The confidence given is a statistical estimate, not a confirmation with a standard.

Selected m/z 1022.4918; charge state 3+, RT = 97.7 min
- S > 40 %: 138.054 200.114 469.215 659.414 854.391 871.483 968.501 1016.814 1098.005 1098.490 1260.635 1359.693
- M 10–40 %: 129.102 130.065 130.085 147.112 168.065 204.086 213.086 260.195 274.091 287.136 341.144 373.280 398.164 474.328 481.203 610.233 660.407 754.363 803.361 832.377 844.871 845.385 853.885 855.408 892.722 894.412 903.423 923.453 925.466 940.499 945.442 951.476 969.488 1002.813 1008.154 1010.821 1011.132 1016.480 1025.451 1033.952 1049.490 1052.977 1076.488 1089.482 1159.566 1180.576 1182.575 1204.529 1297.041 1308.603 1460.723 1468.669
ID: [+43.0058]-RPGDVWTLPDQC[+57.0215]HTVTC[+57.0215]QPDGQTLLK
Probability correct: 35%
Peak labels: b8 at 968.501 | y8 at 871.483 | b1 at 200.114 | prec-NH3^3 at 1016.814 | y11 at 1260.635 | y6 at 659.414 | b18^2 at 1098.005 | b14^2+i at 854.391 | b4 at 469.215 | y12 at 1359.693 | y1 at 147.112 | y13 at 1460.723 | y2 at 260.195 | prec-H2O^3 at 1016.480 | y10 at 1159.566 | b10 at 1180.576 | b15-H2O^2 at 894.412 | b14^2 at 853.885 | y1-H2O at 129.102 | y4 at 474.328 | b14-NH3^2 at 845.385 | b7 at 855.408 | y18^2 at 1049.490 | b13^2 at 803.361 | b12 at 1468.669 | b18-NH3^2 at 1089.482 | b15^2 at 903.423 | y3 at 373.280 | b6 at 754.363 | b14-H2O^2 at 844.871 | a8 at 940.499 | b17^2 at 1033.952 | y1-NH3 at 130.085 | b17-NH3^2 at 1025.451 | int GQT at 287.136 | b8-NH3 at 951.476 | int PDQ at 341.144 | int PD at 213.086 | int QPDG at 398.164 | b16-NH3^2 at 945.442

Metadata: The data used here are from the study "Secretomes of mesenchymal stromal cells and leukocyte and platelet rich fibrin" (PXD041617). Sample species: Homo sapiens. Sample conditions: material: L-PRF conditioned medium; extract: conditioned medium, 3 kDa ultrafiltration. Digestion protease: trypsin. Recorded with HCD fragmentation (instrument: LTQ Orbitrap Elite).